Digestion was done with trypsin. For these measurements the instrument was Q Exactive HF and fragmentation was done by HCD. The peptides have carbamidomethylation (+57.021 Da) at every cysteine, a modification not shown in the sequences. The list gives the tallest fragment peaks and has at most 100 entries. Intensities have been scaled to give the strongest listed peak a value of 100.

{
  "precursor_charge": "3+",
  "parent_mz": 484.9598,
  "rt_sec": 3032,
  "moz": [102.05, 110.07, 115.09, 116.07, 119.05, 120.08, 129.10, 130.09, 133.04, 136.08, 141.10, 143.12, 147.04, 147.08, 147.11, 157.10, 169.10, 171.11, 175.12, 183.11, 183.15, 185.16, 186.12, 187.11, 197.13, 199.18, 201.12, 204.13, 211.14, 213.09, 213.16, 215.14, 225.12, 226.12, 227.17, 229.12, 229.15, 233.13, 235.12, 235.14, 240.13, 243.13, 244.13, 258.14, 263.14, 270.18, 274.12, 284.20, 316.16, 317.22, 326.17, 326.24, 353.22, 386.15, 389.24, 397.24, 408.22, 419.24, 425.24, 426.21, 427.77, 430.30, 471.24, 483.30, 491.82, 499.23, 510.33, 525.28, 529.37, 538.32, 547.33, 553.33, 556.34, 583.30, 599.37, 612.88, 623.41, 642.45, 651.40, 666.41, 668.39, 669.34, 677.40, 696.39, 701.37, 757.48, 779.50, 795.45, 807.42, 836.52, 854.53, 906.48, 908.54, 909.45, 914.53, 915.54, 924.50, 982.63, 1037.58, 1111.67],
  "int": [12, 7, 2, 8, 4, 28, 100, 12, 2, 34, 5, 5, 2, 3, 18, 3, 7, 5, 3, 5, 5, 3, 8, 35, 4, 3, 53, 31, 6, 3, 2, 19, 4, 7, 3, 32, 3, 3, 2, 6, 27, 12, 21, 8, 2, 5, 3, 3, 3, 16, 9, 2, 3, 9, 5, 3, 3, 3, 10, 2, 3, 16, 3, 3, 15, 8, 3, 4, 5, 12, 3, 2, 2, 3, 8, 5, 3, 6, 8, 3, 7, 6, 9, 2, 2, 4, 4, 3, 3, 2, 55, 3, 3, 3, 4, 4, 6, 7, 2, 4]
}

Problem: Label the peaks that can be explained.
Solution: y1+ = 147.11, y2+ = 204.13, y3+ = 317.22, y4+ = 430.30, y5+ = 529.37, y6+ = 642.45, y7+ = 757.48, y8+ = 854.53, y8++ = 427.77, y9+ = 982.63, y9++ = 491.82, y10+ = 1111.67, y10++ = 556.34, y11++ = 612.88, y12++ = 677.40, b2+ = 229.12, b6+ = 696.39, b8+ = 924.50, y1-H2O+ = 129.10, y1-NH3+ = 130.09, y2-H2O+ = 186.12, y2-NH3+ = 187.11, y8-H2O+ = 836.52, y9-NH3++ = 483.30, y10-H2O++ = 547.33, y12-H2O++ = 668.39, b8-H2O+ = 906.48, a2+ = 201.12, internal-LLG = 284.20, internal-PDL = 326.17, internal-LVL = 326.24, internal-PDLV = 425.24, internal-PDLVL = 538.32, internal-PDLVLL = 651.40, immonium E = 102.05

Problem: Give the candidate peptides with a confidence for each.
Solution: VELEKPDLVLLGK
Certainty: almost certain, 99%